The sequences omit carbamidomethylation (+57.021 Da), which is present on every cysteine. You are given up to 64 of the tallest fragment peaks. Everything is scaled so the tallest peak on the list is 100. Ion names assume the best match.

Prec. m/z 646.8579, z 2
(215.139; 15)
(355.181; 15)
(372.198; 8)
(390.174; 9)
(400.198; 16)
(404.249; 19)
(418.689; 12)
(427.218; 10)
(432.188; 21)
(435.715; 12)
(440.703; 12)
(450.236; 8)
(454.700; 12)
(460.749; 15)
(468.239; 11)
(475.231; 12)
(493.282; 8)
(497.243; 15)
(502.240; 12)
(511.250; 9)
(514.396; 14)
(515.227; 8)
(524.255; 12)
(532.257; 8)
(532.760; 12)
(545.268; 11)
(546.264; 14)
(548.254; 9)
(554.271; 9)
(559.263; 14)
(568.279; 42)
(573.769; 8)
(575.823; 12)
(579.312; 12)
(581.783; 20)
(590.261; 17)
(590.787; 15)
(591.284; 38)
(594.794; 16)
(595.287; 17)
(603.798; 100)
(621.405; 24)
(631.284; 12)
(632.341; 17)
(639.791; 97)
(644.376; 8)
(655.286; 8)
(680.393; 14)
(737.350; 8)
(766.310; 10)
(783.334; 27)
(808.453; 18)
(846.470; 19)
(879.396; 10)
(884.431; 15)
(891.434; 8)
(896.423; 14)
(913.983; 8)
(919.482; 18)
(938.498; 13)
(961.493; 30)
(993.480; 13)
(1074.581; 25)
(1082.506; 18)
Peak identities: a2 215.14, y4 404.25, y8-NH3²⁺ 460.75, y6 680.39, y7 808.45, y8-H2O 919.48
Candidate: ELLEQYLSGIK
Probability: 90%
PTMs: none
Elemental formula: C59H97N13O19
Calculated mass: 1291.7024 Da
Precursor error: -0.9 ppm
Explained intensity: 9%
Bond coverage: 3 of 10
Precursor neutral mass: 1291.701 Da
Order not shown by the fragments: E1-E4, Y6-L7, S8-K11

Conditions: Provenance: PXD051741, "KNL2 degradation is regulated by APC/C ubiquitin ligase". The biological source of the sample is Arabidopsis thaliana. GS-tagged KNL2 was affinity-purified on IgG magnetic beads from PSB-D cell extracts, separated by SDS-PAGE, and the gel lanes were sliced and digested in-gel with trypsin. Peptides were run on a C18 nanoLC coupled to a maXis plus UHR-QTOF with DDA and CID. Conditions of this sample: extract: IgG bead affinity purification, in-gel tryptic digest. The sample was digested using trypsin. The mass spectrometer used for acquisition was maXis.